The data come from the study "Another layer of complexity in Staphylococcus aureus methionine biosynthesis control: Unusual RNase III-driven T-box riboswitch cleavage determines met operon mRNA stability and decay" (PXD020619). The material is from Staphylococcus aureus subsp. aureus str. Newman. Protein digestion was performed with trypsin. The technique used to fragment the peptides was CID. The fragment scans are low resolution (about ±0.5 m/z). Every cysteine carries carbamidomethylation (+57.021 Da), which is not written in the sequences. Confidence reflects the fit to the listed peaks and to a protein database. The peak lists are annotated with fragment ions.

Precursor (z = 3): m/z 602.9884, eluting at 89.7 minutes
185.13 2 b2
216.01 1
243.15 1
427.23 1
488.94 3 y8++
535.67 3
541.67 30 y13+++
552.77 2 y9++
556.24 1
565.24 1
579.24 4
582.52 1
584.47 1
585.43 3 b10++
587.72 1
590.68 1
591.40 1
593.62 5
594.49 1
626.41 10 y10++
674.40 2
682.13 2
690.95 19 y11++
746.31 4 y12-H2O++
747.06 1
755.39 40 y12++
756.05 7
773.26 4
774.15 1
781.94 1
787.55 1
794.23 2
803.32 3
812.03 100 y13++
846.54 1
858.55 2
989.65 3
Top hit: ALLEEFQSNHIEQLK[+8.0142]
Estimated probability: 99%
Modifications: a heavy SILAC label on K15
Formula: C74[13C]6H127N19[15N]2O26
Error: +1.7 ppm
Matched intensity: 80%
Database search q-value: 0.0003
From protein: Chorismate synthase (aroC, A6QH17)
Species: Staphylococcus aureus
Order not shown by the fragments: A1-L2, S8-H10, I11-K15